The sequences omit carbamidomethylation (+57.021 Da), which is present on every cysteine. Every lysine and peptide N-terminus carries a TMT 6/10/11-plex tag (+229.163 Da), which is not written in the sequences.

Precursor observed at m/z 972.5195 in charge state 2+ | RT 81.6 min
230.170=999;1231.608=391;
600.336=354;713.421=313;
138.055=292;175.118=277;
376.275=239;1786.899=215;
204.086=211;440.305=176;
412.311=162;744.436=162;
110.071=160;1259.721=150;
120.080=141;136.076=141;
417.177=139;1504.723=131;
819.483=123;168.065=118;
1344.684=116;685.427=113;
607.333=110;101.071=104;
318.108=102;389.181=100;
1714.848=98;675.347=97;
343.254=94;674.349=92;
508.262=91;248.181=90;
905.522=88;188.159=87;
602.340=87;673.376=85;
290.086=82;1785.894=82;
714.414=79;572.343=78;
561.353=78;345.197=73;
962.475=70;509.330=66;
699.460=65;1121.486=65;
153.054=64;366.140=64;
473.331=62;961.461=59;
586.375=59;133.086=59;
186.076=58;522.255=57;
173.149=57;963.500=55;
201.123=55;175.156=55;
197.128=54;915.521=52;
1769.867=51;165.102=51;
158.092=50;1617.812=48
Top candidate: PICLPCTEGSIQALR (0.90)
Elemental formula: C80[13C]4H143N22[15N]O25S2 | Calculated monoisotopic mass: 1943.0171 Da | Error: +3.8 ppm | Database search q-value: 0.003 | From protein: Complement factor B (CFB, P81187) | Position in protein: 594-608 | Observed mass: 1943.024 Da
Fragment assignments:
  230.170 cleaved tag
  1231.608 y11
  600.336 b3
  713.421 b4
  175.118 y1
  440.305 b2
  412.311 a2
  744.436 y7
  1504.723 y13
  1344.684 y12
  685.427 a4
  101.071 Imm-Q
  572.343 a3
  963.500 precursor-H2O++
  158.092 y1-NH3
  1617.812 y14

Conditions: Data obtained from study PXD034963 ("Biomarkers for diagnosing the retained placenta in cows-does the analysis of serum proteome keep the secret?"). Sample: Bos taurus. Proteolysis was carried out with trypsin. Recorded on Q Exactive.